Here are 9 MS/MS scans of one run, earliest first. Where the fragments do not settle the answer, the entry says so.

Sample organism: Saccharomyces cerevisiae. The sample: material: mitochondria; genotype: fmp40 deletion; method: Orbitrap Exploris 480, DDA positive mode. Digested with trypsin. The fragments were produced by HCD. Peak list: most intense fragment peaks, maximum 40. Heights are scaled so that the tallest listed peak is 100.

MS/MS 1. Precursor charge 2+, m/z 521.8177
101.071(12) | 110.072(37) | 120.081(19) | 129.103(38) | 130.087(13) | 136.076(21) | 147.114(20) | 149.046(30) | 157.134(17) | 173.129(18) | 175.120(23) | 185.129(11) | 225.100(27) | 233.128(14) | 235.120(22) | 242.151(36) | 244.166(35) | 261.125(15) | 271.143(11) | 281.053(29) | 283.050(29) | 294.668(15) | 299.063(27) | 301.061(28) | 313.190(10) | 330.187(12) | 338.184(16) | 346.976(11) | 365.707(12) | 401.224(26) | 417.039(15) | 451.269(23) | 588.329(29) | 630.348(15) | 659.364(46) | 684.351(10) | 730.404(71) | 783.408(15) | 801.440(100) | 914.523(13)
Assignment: SHLIPHLPK isolated at M+1, 0.95
Modifications: none | Chemical formula: C49H80N14O11 | Intensity explained: 22%
Explained peaks:
129.103 → y(1)-H2O
110.072 → H immonium
244.166 → y(2)
225.100 → b(2)
451.269 → b(4)
147.114 → y(1)
338.184 → b(3)
130.087 → y(1)-NH3

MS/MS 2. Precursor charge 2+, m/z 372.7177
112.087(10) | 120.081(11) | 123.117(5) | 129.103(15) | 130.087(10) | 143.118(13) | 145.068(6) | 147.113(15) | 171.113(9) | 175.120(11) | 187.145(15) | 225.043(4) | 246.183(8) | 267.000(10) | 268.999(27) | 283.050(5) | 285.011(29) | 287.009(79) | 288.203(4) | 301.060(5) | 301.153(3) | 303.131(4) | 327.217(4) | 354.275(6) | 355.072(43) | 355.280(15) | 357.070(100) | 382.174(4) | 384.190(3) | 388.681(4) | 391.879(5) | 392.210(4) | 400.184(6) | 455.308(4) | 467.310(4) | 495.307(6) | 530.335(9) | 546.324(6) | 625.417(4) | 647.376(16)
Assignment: PTNSVVK, 0.90
Modifications: none | Chemical formula: C32H57N9O11 | Precursor error: +4.1 ppm | Intensity explained: 17% | Specificity: one end was not made by the enzyme
Explained peaks:
647.376 → y(6)
129.103 → y(1)-H2O
147.113 → y(1)
130.087 → y(1)-NH3
171.113 → a(2)
246.183 → y(2)
400.184 → b(4)
546.324 → y(5)
382.174 → b(4)-H2O

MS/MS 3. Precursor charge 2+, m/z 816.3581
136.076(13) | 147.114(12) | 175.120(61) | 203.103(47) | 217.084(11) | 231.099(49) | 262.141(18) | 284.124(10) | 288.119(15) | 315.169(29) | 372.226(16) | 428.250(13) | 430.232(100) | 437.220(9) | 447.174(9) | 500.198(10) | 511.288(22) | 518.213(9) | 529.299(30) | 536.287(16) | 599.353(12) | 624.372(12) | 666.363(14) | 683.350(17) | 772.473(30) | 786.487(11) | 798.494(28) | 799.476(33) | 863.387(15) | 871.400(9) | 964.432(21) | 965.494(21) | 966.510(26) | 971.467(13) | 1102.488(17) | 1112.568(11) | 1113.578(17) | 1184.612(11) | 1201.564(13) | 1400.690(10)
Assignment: GGYM[Oxidation]ELTGFSHEMR isolated at M+1, 0.60
Explained peaks:
175.120 → y(1)
964.432 → y(8)
863.387 → y(7)
136.076 → Y immonium

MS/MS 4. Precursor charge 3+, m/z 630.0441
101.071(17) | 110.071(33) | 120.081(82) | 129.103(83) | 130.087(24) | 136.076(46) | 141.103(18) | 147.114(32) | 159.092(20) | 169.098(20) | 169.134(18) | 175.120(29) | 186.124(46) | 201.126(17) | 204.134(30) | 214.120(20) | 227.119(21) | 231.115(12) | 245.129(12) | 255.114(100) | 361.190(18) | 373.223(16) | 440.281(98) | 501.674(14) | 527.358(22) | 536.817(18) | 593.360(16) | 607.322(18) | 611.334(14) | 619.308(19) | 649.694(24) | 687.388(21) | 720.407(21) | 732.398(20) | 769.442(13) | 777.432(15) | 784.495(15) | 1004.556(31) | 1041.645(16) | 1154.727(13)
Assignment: KDEFVILGTVKEPLIGK isolated at M+2, 0.90
Modifications: none | Chemical formula: C88H148N20O25 | Intensity explained: 38%
Explained peaks:
129.103 → y(1)-H2O
120.081 → F immonium
186.124 → y(2)-H2O
147.114 → y(1)
204.134 → y(2)
130.087 → y(1)-NH3
527.358 → y(5)
720.407 → b(13)-NH3++
732.398 → b(6)
619.308 → b(5)
1041.645 → y(10)
784.495 → y(7)
1154.727 → y(11)

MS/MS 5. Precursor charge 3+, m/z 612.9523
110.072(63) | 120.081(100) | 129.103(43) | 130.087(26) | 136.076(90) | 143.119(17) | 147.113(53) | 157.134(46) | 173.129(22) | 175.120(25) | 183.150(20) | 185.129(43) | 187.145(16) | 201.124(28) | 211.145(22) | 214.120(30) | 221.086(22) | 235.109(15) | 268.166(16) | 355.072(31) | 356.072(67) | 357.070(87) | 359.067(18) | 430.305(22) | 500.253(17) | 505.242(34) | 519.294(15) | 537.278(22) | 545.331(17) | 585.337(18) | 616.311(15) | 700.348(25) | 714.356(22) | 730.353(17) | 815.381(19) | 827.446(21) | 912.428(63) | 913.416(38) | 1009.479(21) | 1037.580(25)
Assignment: LSDFYNSPPDYFTNR isolated at M+1, 0.98
Modifications: none | Chemical formula: C84H114N20O27 | Intensity explained: 34%
Explained peaks:
120.081 → F immonium
136.076 → Y immonium
912.428 → y(7)
505.242 → y(8)++
201.124 → b(2)
700.348 → y(5)
175.120 → y(1)
537.278 → y(4)
173.129 → a(2)
1009.479 → y(8)
815.381 → y(6)

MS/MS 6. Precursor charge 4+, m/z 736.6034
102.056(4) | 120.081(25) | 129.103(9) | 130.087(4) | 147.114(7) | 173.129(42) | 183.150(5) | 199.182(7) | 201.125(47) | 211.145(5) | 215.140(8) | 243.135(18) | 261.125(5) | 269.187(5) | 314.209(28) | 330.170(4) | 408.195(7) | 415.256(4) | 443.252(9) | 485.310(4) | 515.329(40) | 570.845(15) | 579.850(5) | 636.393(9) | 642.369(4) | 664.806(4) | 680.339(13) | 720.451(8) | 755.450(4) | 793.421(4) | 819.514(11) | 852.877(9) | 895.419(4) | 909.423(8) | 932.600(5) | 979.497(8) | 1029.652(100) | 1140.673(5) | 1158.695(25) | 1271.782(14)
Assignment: KPGSTSDHHYFAFGN[Deamidated]GLFGELGNNTFK, 0.80
Explained peaks:
120.081 → F immonium
680.339 → y(6)
129.103 → y(1)-H2O
852.877 → b(16)++
909.423 → b(17)++
979.497 → y(9)
147.114 → y(1)
793.421 → y(7)
664.806 → b(12)++
130.087 → y(1)-NH3
102.056 → E immonium

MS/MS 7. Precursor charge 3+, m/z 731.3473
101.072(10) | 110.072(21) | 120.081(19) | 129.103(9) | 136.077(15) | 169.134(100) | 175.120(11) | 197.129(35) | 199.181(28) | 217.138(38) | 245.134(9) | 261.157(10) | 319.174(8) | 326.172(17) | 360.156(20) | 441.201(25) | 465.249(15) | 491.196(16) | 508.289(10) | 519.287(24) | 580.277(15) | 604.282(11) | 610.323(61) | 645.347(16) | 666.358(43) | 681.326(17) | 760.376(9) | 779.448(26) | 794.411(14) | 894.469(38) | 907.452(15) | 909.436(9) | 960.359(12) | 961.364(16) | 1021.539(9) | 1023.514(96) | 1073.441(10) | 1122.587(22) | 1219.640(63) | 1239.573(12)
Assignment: DN[Ammonia-loss]GYHNFEIVLFDHGLYR, 0.20; or DNGYHN[Ammonia-loss]FEIVLFDHGLYR, 0.15
Explained peaks under the best match:
110.072 → H immonium
120.081 → F immonium
645.347 → y(5)
907.452 → y(7)
136.077 → Y immonium
960.359 → b(8)
175.120 → y(1)
508.289 → y(4)
1073.441 → b(9)
760.376 → y(6)

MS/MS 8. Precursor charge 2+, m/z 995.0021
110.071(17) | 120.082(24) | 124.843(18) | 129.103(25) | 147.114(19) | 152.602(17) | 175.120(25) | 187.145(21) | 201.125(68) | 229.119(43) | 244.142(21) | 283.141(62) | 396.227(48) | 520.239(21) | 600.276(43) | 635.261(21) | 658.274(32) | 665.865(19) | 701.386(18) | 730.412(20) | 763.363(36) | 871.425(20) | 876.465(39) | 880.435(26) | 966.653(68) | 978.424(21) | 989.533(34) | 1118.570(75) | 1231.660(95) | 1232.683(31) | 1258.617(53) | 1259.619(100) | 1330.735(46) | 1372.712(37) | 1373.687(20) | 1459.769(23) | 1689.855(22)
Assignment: DIADNEVIELLKDSEER isolated at M+1, 0.99
Modifications: none | Chemical formula: C83H138N22O34 | Intensity explained: 42%
Explained peaks:
1231.660 → y(10)
1118.570 → y(9)
201.125 → a(2)
1330.735 → y(11)
229.119 → b(2)
763.363 → y(6)
989.533 → y(8)
658.274 → b(6)
880.435 → y(15)++
175.120 → y(1)
1459.769 → y(12)
635.261 → y(5)
520.239 → y(4)
665.865 → y(11)++

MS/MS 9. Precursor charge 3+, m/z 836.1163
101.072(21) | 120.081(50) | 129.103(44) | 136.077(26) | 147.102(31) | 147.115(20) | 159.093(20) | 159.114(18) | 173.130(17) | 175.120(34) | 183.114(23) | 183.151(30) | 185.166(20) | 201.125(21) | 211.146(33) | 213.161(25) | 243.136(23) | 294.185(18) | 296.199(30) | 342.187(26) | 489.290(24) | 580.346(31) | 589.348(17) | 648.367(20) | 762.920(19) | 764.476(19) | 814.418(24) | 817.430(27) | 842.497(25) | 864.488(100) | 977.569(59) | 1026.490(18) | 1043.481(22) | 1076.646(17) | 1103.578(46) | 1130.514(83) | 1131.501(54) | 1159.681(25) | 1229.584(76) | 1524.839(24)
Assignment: GLEKPEPIIVTVVSNDESYLFR isolated at M+1, 0.90
Modifications: none | Chemical formula: C114H181N27O36 | Intensity explained: 66%
Explained peaks:
864.488 → b(8)
1130.514 → y(9)
1229.584 → y(10)
977.569 → b(9)
120.081 → F immonium
1103.578 → y(19)++
175.120 → y(1)
211.146 → int. PI
580.346 → b(11)-H2O++
183.151 → int. PI-CO
136.077 → Y immonium
1159.681 → b(11)-H2O
213.161 → int. IV
489.290 → b(9)++
814.418 → y(6)
243.136 → int. LE
183.114 → int. VT-H2O
1043.481 → y(8)
201.125 → int. VT
185.166 → int. IV-CO
1076.646 → b(10)
589.348 → b(11)++
173.130 → int. VT-CO